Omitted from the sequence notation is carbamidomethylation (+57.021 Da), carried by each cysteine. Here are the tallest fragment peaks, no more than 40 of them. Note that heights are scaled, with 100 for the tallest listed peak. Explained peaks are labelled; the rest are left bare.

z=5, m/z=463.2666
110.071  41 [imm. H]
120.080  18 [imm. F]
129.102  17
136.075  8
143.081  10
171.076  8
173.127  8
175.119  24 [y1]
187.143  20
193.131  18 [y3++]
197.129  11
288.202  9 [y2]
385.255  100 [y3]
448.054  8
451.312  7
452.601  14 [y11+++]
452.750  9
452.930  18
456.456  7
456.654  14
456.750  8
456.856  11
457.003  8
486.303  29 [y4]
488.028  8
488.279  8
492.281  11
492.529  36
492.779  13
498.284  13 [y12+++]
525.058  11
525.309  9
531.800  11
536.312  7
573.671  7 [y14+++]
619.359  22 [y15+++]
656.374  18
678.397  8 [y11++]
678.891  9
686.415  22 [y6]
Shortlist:
* NTIQHLIHHFEKKSITPLR [99%]
Chemical formula: C105H170N32O27
Monoisotopic mass: 2311.2913 Da
Precursor error: +2.3 ppm
Share of listed intensity explained: 51%
Precursor neutral mass: 2311.297 Da
Residues whose order the peaks leave open: N1-Q4, H9-K13, S14-I15

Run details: Cleaved with trypsin. The spectra were recorded on LTQ Orbitrap Velos.